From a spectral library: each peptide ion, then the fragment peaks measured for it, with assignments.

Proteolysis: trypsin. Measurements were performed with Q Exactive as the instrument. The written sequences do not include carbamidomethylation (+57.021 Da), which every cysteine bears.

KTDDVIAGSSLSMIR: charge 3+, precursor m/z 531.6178
<peaks>
120.081=6
129.066=9 internal AG
129.103=21
130.087=5
147.113=9
158.093=7 y1-17
165.069=6
173.129=14 internal SL-28
175.119=34 y1
185.129=5 internal IA
198.089=5
201.124=8 internal SL
217.138=5
219.081=10 internal SM
260.198=5
271.178=18 y2-17
272.173=9
288.204=10 y2
311.219=6
332.109=11 internal TDD
345.176=12 b3
414.198=15
419.245=16 y3
431.179=6 internal TDDV
442.195=13 b4-18
460.205=21 b4
506.277=100 y4
541.263=10 b5-18
559.274=60 b5
619.362=35 y5
644.366=10 a6
672.355=28 b6
706.392=29 y6
743.392=6 b7
793.425=15 y7
800.412=6 b8
832.432=6 y8-18
850.447=39 y8
903.470=10 y9-18
921.481=25 y9
</peaks>
Certainty: 99%

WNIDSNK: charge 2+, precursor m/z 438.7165
<peaks>
102.055=4
110.072=7
120.081=16
129.103=64 y1-18
130.066=34
131.082=11
136.076=26
147.113=30 y1
158.092=4
159.092=100 imm(W)
160.077=5
170.061=88
175.120=16
183.113=4
187.088=17
200.140=15
214.098=15
226.120=15
228.136=7
239.082=5
244.130=5 y2-17
259.166=21
261.157=12 y2
263.155=29
284.104=19 b2-17
301.128=4 b2
317.149=6
343.160=4 internal NID
344.939=4
348.190=20 y3
352.170=6
362.944=4
364.167=3
399.168=5
463.216=23 y4
545.273=4
576.302=4 y5
593.281=4
632.347=4
690.340=10 y6
</peaks>
Certainty: 99%